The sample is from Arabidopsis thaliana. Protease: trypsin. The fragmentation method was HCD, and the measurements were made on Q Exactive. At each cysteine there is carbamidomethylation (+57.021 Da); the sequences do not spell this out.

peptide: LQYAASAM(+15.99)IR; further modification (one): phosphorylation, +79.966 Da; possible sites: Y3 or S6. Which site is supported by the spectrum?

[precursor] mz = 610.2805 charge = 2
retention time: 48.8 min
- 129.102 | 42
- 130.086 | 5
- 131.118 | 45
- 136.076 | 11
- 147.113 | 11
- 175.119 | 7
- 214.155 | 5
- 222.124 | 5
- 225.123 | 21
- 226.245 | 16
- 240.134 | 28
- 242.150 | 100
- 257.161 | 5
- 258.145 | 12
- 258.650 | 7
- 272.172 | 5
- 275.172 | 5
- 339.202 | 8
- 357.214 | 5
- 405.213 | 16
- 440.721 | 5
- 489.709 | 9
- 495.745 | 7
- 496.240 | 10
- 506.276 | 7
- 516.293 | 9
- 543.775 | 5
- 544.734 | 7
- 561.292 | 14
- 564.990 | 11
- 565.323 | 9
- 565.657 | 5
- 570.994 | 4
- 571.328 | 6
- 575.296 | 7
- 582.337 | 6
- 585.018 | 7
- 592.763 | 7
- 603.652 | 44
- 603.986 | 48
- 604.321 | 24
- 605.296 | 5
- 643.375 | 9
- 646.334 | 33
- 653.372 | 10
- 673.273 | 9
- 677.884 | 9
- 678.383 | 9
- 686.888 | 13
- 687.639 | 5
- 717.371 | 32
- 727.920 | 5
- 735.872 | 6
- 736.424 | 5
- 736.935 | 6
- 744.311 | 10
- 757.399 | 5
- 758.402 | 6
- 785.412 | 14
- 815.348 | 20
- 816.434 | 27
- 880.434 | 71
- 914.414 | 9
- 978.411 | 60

Fits S6, not Y3: b3 at 405.213, y6 at 744.311 and y7 at 815.348. The modification sits at S6, so the peptide is LQYAAS(+79.97)AM(+15.99)IR.

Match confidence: confident
Annotated peaks: b2 242.15; y8-H3PO4 880.43; y8 978.41; y6-H3PO4 646.33; y7-H3PO4 717.37; b2-NH3 225.12; y7 815.35; b3 405.21; parent-H3PO4^2 561.29; immonium Y 136.08; y6 744.31; y8-CH4SO 914.41; y5 673.27; y8^2 489.71; y1 175.12; y4 506.28; y5-H3PO4 575.30; y9-H2O^2 544.73; y8-H3PO4^2 440.72; a2 214.16